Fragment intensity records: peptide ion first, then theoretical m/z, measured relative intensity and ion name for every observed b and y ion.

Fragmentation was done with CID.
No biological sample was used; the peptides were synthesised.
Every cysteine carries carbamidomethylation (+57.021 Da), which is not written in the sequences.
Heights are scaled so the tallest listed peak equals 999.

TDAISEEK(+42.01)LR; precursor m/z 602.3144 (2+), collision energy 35
175.119 20 y1
217.082 120 b2
288.119 370 b3
401.203 230 b4
402.217 30 y6^2
458.309 100 y3
488.235 50 b5
494.277 90 y8^2
587.351 150 y4
617.278 30 b6
716.394 170 y5
746.320 40 b7
803.426 999 y6
916.426 200 b8
987.547 110 y8
1029.510 100 b9

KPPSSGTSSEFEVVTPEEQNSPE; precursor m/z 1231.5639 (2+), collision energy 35
574.247 20 y5
667.317 70 b13^2
703.289 30 y6
742.373 10 b8
829.405 20 b9
929.385 679 y8
958.448 60 b10
1008.973 20 b19^2
1030.432 749 y9
1065.995 40 b20^2
1105.516 70 b11
1109.511 190 b21^2
1129.501 140 y10
1234.559 10 b12
1333.627 310 b13
1357.612 20 y12
1432.695 999 b14
1504.680 20 y13
1533.743 819 b15
1759.839 40 b17
1888.881 40 b18

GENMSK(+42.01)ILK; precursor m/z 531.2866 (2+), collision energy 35
187.071 190 b2
260.197 250 y2
272.197 30 y4^2
301.114 190 b3
345.150 20 b6^2
373.281 220 y3
401.692 50 b7^2
432.155 260 b4
438.255 719 y7^2
458.234 60 b8^2
502.776 280 y8^2
519.187 280 b5
543.386 220 y4
630.419 999 y5
689.292 140 b6
761.459 430 y6
802.376 310 b7
875.502 789 y7
915.460 659 b8

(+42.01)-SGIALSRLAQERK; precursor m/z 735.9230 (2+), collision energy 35
300.155 140 b3
303.214 90 y2
371.193 180 b4
420.751 10 b8^2
432.257 30 y3
450.772 10 y7^2
484.277 50 b5
494.288 10 y8^2
560.315 40 y4
571.309 30 b6
586.349 20 y10^2
631.352 60 y5
662.870 999 b12^2
727.410 829 b7
744.436 60 y6
840.494 60 b8
900.537 20 y7
911.531 120 b9
1039.589 100 b10
1168.632 330 b11
1324.733 80 b12

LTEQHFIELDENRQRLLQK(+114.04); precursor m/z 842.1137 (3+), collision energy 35
261.156 50 y1
344.182 20 b3
378.687 10 b6^2
389.214 20 y2
435.229 10 b7^2
472.240 60 b4
499.751 30 b8^2
502.298 30 y3
528.325 70 y7^2
556.293 20 b9^2
585.347 410 y8^2
609.299 150 b5
613.806 40 b10^2
615.382 50 y4
649.868 999 y9^2
678.328 50 b11^2
707.381 180 y10^2
756.367 190 b6
763.924 340 y11^2
771.484 50 y5
813.400 70 b13^2
828.445 420 y12^2
869.452 80 b7
877.429 20 b14^2
884.987 959 y13^2
899.542 40 y6
955.479 60 b15^2
958.521 939 y14^2
998.494 110 b8
1012.021 50 b16^2
1027.051 430 y15^2
1055.643 20 y7
1068.563 80 b17^2
1091.080 420 y16^2
1111.578 50 b9
1132.593 40 b18^2
1155.601 649 y17^2
1169.686 30 y8
1206.125 90 y18^2
1226.605 100 b10
1298.729 40 y9
1355.648 30 b11
1526.840 10 y11

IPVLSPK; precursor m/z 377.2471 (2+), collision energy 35
211.144 70 b2
272.179 20 y5^2
310.213 20 b3
320.705 999 y6^2
331.198 30 y3
444.282 40 y4
510.329 10 b5
543.350 190 y5
607.381 10 b6
640.403 260 y6

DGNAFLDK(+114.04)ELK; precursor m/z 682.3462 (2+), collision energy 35
260.197 100 y2
287.099 180 b3
358.136 240 b4
373.706 50 y5^2
389.239 110 y3
488.230 150 b8^2
503.782 50 y7^2
505.204 130 b5
539.301 90 y8^2
596.322 140 y9^2
618.288 120 b6
624.833 639 y10^2
631.377 380 y4
733.315 90 b7
746.404 709 y5
859.488 999 y6
975.453 60 b8
1006.557 949 y7
1077.594 220 y8
1104.496 120 b9
1217.580 170 b10

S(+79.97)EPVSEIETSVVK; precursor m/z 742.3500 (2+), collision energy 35
246.181 20 y2
297.048 20 b2
345.250 40 y3
432.282 80 y4
493.169 50 b4
533.329 60 y5
580.201 10 b5
594.330 999 y11^2
662.372 140 y6
709.244 30 b6
775.456 120 y7
822.328 20 b7
904.499 70 y8
951.371 10 b8
991.531 200 y9
1090.599 30 y10
1187.652 110 y11
1238.519 10 b11
1337.587 20 b12

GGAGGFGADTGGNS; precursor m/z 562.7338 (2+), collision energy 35
186.087 67 b3
220.093 50 y2
243.109 83 b4
277.114 50 y3
300.130 150 b5
334.136 183 y4
435.183 450 y5
447.199 999 b6
504.220 216 b7
550.210 549 y6
575.257 516 b8
621.247 233 y7
678.269 982 y8
690.284 649 b9
791.332 416 b10
825.337 216 y9
848.353 283 b11
882.359 183 y10
905.375 216 b12
939.380 266 y11
1019.418 466 b13

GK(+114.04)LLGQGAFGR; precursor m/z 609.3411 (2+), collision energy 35
175.119 10 y1
232.140 100 y2
300.167 210 b2
318.167 10 y6^2
346.677 30 y7^2
356.211 70 b6^2
379.209 240 y3
384.722 50 b7^2
403.219 10 y8^2
413.251 360 b3
420.240 10 b8^2
450.246 100 y4
459.761 40 y9^2
493.775 70 b9^2
507.267 460 y5
522.285 250 b10^2
526.335 659 b4
580.830 460 y10^2
583.356 220 b5
635.326 190 y6
692.347 999 y7
711.415 230 b6
768.436 60 b7
805.432 769 y8
839.473 220 b8
918.516 639 y9
986.542 220 b9
1043.563 60 b10